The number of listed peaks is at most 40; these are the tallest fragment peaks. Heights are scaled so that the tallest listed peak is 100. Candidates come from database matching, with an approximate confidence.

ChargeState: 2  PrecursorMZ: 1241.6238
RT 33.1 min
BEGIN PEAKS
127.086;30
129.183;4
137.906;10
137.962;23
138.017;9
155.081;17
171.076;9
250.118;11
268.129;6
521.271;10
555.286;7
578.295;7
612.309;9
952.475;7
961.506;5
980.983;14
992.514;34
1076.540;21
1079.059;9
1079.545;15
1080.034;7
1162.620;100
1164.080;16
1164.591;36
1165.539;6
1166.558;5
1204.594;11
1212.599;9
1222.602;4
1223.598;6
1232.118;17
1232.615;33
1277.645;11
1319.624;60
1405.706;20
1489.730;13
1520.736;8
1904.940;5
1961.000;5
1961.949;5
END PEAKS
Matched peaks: 555.286: y5; 612.309: y6; 992.514: y10; 1162.620: y12; 1904.940: y20; 1961.949: y21; 1079.545: y23²⁺; 1164.591: y25²⁺; 155.081: b2; 268.129: b3; 521.271: b6; 578.295: b7; 1204.594: y26-NH3²⁺; 250.118: b3-H2O; 127.086: a2; 1232.615: prec-H2O²⁺; 171.076: int. P[Oxidation]G
Top hit: GPP[Oxidation]GPVGP[Oxidation]SGKDGANGIP[Oxidation]GPIGP[Oxidation]P[Oxidation]GPR, 15%; GPP[Oxidation]GPVGP[Oxidation]SGKDGANGIP[Oxidation]GPIGPP[Oxidation]GP[Oxidation]R, 15%

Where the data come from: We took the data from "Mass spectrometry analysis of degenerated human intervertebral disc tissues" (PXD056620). Source organism: Homo sapiens. Sample conditions: material: intervertebral disc; clinical group: degenerative disc disease. Digestion enzyme: trypsin. The instrument in this experiment was Q Exactive HF; ions were fragmented by HCD.